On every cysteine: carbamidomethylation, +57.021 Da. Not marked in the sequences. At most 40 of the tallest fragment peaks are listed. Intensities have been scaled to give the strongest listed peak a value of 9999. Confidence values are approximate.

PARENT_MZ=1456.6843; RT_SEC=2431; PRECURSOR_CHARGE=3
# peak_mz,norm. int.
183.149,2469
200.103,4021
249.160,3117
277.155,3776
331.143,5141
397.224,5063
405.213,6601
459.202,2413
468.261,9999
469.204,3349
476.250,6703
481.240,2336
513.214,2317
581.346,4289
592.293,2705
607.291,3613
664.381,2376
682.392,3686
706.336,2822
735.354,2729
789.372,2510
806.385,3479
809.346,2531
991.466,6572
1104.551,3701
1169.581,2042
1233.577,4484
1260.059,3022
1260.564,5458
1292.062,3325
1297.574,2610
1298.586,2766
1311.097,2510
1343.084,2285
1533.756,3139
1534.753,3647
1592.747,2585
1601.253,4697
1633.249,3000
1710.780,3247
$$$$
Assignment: YLQAMQAQGIPIWAITPQNEPENPHNEPSM(ox)LM(ox)NSTEQK, probability 90%
Modifications: oxidation on M30 and oxidation on M32; Elemental formula: C188H291N51O63S3; Precursor mass error: +0.3 ppm; Intensity explained: 73%; Cleavages seen: 12 of 37; Protein: Candidate beta-glycosidase glycoside hydrolase family 5 (Fjoh_1905, A5FIN0); Location: 208-245; Observed mass: 4367.031 Da; Order not shown by the fragments: Y1-L2, Q8-G9, P11-T16, P17-E27, P28-M32, S34-K38
Explained peaks: 468.261: int(PIWA) | 476.250: b(4) | 405.213: b(3) | 991.466: b(9) | 1260.564: y(22)-CH4SO^2 M+1 | 331.143: int(QAM) | 397.224: int(PIW) | 1233.577: y(11)-CH4SO | 581.346: int(PIWAI) | 277.155: b(2) | 1104.551: b(10) | 682.392: int(PIWAIT) | 607.291: b(5) | 806.385: b(7) | 469.204: int(PQNE) | 1292.062: y(22)^2 | 1710.780: y(15)-CH4SO | 249.160: a(2) | 1260.059: y(22)-CH4SO^2 | 706.336: y(6) | 1298.586: y(11) M+1 | 735.354: b(6) | 592.293: y(5) | 1297.574: y(11) | 789.372: y(7)-CH4SO | 459.202: int(QAMQ)

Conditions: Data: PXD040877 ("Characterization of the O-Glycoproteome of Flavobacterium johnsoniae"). Organism of origin: Flavobacterium johnsoniae UW101. Sample conditions: strain: UW101; extract: SDS-PAGE gel bands, trypsin digest. Protease used: trypsin. Tandem mass spectra were obtained on Orbitrap Fusion Lumos.